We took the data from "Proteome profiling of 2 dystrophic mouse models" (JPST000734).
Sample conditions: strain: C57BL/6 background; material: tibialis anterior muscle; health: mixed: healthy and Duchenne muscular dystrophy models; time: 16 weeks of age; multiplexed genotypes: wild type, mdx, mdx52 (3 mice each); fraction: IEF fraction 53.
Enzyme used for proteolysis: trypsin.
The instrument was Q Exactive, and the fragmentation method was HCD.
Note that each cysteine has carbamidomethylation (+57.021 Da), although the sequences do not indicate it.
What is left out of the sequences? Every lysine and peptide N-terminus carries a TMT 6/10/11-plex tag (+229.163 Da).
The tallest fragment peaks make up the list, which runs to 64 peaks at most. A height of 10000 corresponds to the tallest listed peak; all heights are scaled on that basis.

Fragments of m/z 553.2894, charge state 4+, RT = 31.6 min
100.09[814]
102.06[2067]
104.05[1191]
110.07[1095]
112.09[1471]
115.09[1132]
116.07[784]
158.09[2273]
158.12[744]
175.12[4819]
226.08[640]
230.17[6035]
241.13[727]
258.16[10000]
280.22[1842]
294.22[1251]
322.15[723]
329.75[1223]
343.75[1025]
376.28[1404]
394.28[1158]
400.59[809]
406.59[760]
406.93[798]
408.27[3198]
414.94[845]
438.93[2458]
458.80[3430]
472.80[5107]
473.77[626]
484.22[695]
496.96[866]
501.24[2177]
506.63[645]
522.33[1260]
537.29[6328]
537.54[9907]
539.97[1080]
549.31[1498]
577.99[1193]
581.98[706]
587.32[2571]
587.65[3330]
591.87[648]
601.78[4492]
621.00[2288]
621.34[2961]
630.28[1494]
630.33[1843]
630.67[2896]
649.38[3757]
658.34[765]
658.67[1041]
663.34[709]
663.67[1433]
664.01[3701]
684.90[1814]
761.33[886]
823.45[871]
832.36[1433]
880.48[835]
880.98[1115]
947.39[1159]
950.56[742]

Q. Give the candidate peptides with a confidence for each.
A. KVEEVRDAMENEM(+15.99)R
Estimated confidence: near certain, 98%

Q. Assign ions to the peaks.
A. 102.06 imm E | 104.05 imm M | 112.09 imm R-17 | 158.09 y_1-17 | 175.12 y_1 | 230.17 cleaved tag | 258.16 y_2-64 | 294.22 b_1^2 | 322.15 y_2 | 343.75 b_2^2 | 400.59 b_6^3 | 408.27 b_3^2 | 438.93 b_7^3 | 472.80 b_4^2 | 501.24 y_4-64 | 522.33 b_5^2 | 537.29 precursor-64^4 | 537.54 precursor-64^4 isotope | 549.31 b_10^3 | 587.32 b_11^3 | 587.65 b_11^3 isotope | 591.87 b_6-17^2 | 630.28 y_5-64 | 630.33 b_12^3 | 630.67 b_12^3 isotope | 649.38 b_7-17^2 | 684.90 b_8-17^2 | 761.33 y_6-64 | 823.45 b_10^2 | 832.36 y_7-64 | 880.48 b_11^2 | 880.98 b_11^2 isotope | 947.39 y_8-64

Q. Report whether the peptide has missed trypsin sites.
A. The missed-cleavage count is 2, with no cut after K1 and R6.

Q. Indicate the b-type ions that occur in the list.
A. b1, b2, b3, b4, b5, b6, b7, b10, b11 and b12.